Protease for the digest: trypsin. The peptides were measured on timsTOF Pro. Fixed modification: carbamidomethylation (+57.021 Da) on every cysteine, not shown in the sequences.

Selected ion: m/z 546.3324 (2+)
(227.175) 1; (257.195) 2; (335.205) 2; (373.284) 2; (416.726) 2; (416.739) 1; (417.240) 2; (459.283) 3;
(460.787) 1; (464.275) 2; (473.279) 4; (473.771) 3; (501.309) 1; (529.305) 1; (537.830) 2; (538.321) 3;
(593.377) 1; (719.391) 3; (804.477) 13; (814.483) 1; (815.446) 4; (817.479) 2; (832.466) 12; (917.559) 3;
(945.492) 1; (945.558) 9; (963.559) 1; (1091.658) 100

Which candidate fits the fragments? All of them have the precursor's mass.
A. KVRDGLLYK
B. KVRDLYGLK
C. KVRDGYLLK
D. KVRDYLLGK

Choice C, KVRDGYLLK. Series b and y, matched ions: 5 for A, 6 for B, 8 for C and 4 for D.

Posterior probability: 0.98
Matched peaks: y3 (373.284) | b7²⁺ (416.739) | b8-H2O²⁺ (464.275) | b8²⁺ (473.279) | y8-NH3²⁺ (473.771) | p-NH3²⁺ (537.830) | b5-H2O (538.321) | y5 (593.377) | b6 (719.391) | a7 (804.477) | b7-NH3 (815.446) | b7 (832.466) | a8 (917.559) | b8 (945.558) | y8 (963.559) | p (1091.658)